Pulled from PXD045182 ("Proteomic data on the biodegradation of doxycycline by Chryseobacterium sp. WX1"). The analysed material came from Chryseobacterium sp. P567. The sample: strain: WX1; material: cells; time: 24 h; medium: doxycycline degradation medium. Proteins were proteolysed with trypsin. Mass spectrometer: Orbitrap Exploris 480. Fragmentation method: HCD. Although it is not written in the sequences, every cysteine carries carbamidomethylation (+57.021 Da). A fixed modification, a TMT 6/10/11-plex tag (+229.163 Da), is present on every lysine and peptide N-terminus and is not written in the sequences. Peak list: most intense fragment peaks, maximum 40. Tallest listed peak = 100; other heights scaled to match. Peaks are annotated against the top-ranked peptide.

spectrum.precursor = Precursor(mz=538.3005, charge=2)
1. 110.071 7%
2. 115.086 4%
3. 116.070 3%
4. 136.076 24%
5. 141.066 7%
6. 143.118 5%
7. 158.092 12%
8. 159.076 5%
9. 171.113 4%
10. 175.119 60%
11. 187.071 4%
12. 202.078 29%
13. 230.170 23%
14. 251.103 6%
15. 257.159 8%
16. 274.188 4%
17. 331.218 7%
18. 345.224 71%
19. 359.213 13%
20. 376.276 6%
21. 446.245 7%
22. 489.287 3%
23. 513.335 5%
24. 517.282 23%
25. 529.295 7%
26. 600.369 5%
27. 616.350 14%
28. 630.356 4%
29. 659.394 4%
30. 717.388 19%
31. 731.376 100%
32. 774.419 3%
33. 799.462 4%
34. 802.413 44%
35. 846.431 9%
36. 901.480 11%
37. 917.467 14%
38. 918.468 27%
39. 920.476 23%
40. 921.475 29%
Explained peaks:
- 175.12: y1+ +R
- 274.19: y2+ +V
- 345.22: y3+ +A
- 630.36: y6+ +AVD
- 717.39: y7+ +S
- 359.21: b1+ +E
- 446.25: b2+ +S
- 517.28: b3+ +A
- 616.35: b4+ +V
- 731.38: b5+ +D
- 802.41: b6+ +A
- 901.48: b7+ +V
- 158.09: y1-NH3+
- 257.16: y2-NH3+
- 331.22: a1+
- 489.29: a3+
- 774.42: a6+
- 529.30: precursor-H2O++
- 141.07: int. SA-H2O
- 143.12: int. AV-CO
- 159.08: int. SA
- 171.11: int. AV
- 187.07: int. DA
- 230.17: cleaved tag
Shortlist:
1) ESAVDAVR (99%)
Modifications: only the fixed ones; Theoretical neutral mass: 1074.5872 Da; Share of listed intensity explained: 70%; Bonds covered: 7 of 7